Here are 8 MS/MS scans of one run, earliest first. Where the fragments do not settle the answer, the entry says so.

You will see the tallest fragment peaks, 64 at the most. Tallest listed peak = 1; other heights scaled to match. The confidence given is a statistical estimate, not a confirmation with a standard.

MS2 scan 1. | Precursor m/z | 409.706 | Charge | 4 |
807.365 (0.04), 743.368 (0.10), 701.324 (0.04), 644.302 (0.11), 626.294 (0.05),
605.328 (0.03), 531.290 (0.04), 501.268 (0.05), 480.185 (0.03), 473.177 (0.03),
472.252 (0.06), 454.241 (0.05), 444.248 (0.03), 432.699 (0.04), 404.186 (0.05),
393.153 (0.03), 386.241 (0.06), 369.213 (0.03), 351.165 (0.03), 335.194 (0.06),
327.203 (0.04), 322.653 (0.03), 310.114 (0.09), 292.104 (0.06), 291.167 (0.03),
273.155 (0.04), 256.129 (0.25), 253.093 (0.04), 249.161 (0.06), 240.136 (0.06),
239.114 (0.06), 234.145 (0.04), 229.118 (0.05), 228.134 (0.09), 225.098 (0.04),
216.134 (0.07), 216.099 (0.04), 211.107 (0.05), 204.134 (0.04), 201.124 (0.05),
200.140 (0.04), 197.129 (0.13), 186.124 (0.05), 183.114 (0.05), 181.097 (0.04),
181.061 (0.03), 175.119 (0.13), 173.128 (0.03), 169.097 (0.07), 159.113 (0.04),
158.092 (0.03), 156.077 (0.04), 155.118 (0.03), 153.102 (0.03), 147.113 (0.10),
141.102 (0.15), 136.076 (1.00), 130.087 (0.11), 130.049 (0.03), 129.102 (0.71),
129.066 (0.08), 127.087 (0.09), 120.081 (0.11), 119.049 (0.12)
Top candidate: SK(+57.02)LDSQIYGDHTSK 0.40 or (+57.02)-SKLDSQIYGDHTSK 0.35
Positional isomers that this scan does not fully resolve.
Fragment annotation (first sequence): y1-H2O 129.102; y1-NH3 130.087; imm(Y) 136.076; y1 147.113; int. LD-CO 201.124; int. SQ 216.099; y2-H2O 216.134; int. DH-CO 225.098; int. LD 229.118; y2 234.145; int. HT 239.114; int. DH 253.093; b2-NH3 256.129; b2 273.155; int. GDH 310.114; y6²⁺ 322.653; y3 335.194; b3-NH3 369.213; b3 386.241; y7²⁺ 404.186; y4-H2O 454.241; y4 472.252; int. YGDH 473.177; b4 501.268; y6-H2O 626.294; y6 644.302; y7 807.365

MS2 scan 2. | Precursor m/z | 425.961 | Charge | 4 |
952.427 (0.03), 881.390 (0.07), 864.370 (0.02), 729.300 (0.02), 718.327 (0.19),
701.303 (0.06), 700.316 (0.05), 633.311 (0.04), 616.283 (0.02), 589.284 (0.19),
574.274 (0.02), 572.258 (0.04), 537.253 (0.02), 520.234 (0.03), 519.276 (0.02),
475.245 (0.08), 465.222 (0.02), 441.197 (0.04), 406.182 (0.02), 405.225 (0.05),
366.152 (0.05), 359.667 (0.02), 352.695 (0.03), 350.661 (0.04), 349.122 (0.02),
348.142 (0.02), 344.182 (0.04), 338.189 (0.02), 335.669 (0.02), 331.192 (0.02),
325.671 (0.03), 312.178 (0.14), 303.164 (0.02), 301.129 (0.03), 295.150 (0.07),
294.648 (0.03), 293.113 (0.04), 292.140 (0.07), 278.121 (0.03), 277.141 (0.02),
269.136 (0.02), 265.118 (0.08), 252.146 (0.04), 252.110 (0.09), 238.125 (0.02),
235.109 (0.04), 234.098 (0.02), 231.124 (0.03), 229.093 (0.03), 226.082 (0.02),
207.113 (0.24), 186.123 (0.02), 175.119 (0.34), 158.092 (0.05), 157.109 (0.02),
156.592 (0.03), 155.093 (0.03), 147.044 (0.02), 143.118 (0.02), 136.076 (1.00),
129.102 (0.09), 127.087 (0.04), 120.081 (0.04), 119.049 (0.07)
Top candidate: LK(+43.01)HNNVAYENYHR 0.75 or (+43.01)-LKHNNVAYENYHR 0.10
Positional isomers that this scan does not fully resolve.
Fragment annotation (first sequence): imm(Y) 136.076; y2²⁺ 156.592; y1-H2O 157.109; y1-NH3 158.092; y1 175.119; int. AY-CO 207.113; int. NN 229.093; int. AY 235.109; y3²⁺ 238.125; int. HN 252.110; int. YE-CO 265.118; int. YE 293.113; int. YH 301.129; y2 312.178; b5²⁺ 325.671; y5-H2O²⁺ 350.661; y5²⁺ 359.667; int. HNN 366.152; b3-NH3 405.225; y6²⁺ 441.197; int. HNNV 465.222; y3 475.245; int. K(+43.01)HNN 537.253; y4-NH3 572.258; y4 589.284; b5-NH3 633.311; y5-H2O 700.316; y5-NH3 701.303; y5 718.327; y6-NH3 864.370; y6 881.390; y7 952.427

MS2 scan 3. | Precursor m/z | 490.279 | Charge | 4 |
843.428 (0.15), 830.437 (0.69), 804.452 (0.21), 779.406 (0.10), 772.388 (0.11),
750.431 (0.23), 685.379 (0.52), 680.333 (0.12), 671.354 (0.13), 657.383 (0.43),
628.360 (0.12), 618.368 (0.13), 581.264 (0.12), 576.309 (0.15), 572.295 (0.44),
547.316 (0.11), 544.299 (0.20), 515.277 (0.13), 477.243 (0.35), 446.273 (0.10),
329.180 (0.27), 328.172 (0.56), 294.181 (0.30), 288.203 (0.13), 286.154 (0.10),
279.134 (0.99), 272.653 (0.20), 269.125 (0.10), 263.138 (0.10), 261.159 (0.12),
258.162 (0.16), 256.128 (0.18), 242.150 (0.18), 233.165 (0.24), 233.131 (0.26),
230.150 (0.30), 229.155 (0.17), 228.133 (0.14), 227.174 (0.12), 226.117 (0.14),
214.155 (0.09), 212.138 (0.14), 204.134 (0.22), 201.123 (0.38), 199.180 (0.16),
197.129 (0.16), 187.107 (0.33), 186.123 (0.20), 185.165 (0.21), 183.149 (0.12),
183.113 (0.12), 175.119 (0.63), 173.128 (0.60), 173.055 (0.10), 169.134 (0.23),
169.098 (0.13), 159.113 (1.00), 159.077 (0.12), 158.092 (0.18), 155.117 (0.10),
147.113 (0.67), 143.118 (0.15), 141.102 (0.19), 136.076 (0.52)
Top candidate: SVSLQLISATKPDATGK(+57.02)GK 0.70
Fragment annotation: y1 147.113; a2 159.113; b2-H2O 169.098; y5³⁺ 183.113; y2-H2O 186.123; b2 187.107; y2 204.134; b3-H2O 256.128; int. SLQ 329.180; y4 446.273; b5 515.277; y5 547.316; y6 618.368; b6 628.360; y8 830.437

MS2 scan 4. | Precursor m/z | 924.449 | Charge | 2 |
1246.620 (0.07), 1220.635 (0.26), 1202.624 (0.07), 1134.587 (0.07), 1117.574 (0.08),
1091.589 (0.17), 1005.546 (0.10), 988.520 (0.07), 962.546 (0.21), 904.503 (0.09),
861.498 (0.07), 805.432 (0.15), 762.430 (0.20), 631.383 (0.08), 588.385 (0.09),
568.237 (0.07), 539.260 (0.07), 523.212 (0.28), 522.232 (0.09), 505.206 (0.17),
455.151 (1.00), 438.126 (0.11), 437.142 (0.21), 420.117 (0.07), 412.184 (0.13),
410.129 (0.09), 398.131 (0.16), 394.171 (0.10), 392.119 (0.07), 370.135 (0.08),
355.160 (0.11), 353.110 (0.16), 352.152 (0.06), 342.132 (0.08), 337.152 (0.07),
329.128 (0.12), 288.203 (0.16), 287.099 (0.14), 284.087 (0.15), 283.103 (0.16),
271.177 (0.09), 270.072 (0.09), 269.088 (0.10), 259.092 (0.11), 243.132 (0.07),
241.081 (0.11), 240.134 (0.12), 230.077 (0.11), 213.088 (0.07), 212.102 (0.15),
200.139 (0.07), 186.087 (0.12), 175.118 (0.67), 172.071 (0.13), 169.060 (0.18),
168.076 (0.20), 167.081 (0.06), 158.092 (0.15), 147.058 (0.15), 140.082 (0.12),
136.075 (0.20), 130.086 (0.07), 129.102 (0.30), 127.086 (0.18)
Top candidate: QGDNGLEETVC(+57.02)TAK(+57.02)LR 0.40
Fragment annotation: a2 158.092; b2-H2O 168.076; b2-NH3 169.060; y1 175.118; b2 186.087; y2-NH3 271.177; b3-H2O 283.103; b3-NH3 284.087; int. GDN 287.099; y2 288.203; b4-NH3 398.131; b5-NH3 455.151; b6-NH3 568.237; y6 805.432; y7 904.503; y8-NH3 988.520; y8 1005.546; y9-NH3 1117.574; y9 1134.587; y10-NH3 1246.620

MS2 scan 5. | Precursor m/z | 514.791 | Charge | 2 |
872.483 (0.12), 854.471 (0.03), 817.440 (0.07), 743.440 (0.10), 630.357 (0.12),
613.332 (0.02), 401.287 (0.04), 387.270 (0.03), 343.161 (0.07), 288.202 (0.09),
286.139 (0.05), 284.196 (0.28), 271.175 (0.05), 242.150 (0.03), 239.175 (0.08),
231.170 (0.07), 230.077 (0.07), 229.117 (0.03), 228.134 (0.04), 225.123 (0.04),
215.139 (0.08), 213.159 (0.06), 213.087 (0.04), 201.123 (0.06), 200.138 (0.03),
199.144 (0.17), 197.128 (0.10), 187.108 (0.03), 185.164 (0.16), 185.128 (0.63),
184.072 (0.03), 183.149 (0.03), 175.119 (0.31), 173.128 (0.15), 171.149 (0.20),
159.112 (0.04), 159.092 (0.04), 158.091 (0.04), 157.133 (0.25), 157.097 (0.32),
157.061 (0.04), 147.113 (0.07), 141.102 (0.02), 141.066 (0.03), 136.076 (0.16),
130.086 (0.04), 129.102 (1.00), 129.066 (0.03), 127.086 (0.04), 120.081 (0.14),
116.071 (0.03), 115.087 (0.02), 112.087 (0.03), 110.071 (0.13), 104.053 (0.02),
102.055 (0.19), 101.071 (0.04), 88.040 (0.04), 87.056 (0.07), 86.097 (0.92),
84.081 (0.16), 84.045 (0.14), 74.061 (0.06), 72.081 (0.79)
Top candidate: GVELDNIIR 0.80
Fragment annotation: imm(V) 72.081; imm(E-H2O) 84.045; imm(L/I) 86.097; imm(N) 87.056; imm(D) 88.040; imm(E) 102.055; imm(R-NH3) 112.087; a2 129.102; b2 157.097; y1-NH3 158.091; y1 175.119; int. NI-CO 200.138; int. VE-CO 201.123; int. NI 228.134; int. VE 229.117; int. DN 230.077; y2-NH3 271.175; b3 286.139; y2 288.202; int. LDN 343.161; y3 401.287; y5-NH3 613.332; y5 630.357; y6 743.440; y7 872.483

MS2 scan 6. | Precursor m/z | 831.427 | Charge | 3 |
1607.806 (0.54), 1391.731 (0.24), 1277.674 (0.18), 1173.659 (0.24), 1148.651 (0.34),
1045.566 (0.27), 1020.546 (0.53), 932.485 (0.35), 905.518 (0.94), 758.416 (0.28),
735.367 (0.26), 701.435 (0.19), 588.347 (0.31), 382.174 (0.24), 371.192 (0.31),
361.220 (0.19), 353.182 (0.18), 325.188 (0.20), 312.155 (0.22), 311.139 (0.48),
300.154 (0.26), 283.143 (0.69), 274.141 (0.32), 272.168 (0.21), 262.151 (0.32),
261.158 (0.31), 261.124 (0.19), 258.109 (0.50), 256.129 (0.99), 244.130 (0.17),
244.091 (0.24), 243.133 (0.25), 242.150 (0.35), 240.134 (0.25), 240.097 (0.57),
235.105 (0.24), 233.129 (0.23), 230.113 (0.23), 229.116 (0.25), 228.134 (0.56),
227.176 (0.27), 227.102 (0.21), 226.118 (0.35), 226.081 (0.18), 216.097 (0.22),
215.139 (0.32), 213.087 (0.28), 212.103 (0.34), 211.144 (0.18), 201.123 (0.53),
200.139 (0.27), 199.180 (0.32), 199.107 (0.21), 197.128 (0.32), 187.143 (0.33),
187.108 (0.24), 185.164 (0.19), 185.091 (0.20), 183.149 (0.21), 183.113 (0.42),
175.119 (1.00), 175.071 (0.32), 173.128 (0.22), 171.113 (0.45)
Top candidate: SSVAGLEQISENEKN(+0.98)GFINLVSR 0.99
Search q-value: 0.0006
Fragment annotation: b2 175.071; y1 175.119; int. VAG 228.134; int. AGL 242.150; b3-H2O 256.129; y2 262.151; b3 274.141; int. GLE 300.154; int. LEQ-H2O 353.182; y3 361.220; int. LEQ 371.192; y5 588.347; y6 701.435; y8 905.518; y9 1020.546; y10 1148.651; y11 1277.674; y12 1391.731; y14 1607.806

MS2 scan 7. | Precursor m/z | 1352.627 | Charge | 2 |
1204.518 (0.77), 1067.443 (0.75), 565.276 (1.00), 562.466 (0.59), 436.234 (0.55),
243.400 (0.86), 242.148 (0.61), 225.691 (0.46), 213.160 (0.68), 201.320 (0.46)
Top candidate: LQSDLTDDDLFFLLANDSDEFNR at M+1 0.60
Fragment annotation: b2 242.148; y3 436.234; y4 565.276; y9 1067.443

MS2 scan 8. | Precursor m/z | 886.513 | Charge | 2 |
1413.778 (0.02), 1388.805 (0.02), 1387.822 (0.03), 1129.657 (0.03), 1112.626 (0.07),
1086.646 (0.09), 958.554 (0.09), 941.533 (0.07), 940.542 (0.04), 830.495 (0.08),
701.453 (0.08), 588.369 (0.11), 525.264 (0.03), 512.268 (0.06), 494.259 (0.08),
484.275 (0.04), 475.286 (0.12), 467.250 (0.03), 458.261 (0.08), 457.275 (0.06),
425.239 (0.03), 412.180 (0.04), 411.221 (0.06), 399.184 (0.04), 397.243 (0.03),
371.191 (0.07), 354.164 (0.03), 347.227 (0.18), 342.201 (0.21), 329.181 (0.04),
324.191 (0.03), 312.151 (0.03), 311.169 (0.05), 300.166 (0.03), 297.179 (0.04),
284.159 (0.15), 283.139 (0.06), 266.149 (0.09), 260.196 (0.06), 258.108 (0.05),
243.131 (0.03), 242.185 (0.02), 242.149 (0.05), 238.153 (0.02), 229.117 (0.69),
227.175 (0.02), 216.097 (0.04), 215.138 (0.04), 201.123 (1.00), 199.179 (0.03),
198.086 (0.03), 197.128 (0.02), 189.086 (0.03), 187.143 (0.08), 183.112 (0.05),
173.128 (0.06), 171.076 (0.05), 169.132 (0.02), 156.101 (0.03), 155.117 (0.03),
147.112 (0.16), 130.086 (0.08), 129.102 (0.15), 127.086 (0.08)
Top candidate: DILSTIK(+43.01)QELLQSLK 0.90
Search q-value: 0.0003
Fragment annotation: y1-H2O 129.102; y1-NH3 130.086; y1 147.112; int. ST-H2O 171.076; int. TI-CO 187.143; int. ST 189.086; int. TI-H2O 197.128; int. QS-H2O 198.086; int. IL-CO 199.179; a2 201.123; int. TI 215.138; int. QS 216.097; int. IL 227.175; b2 229.117; int. LQ 242.149; y2-H2O 242.185; int. EL 243.131; int. QE 258.108; y2 260.196; int. K(+43.01)Q 300.166; int. LQS-H2O 311.169; b3-H2O 324.191; int. LQS 329.181; b3 342.201; y3 347.227; int. QEL 371.191; b4-H2O 411.221; y4-H2O 457.275; y4-NH3 458.261; y4 475.286; int. QELL 484.275; b5-H2O 512.268; y5 588.369; y6 701.453; y7 830.495; y8-H2O 940.542; y8-NH3 941.533; y8 958.554; y9-NH3 1112.626; y9 1129.657; y12-NH3 1413.778

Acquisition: Protease used: trypsin. The spectra were recorded with HCD fragmentation.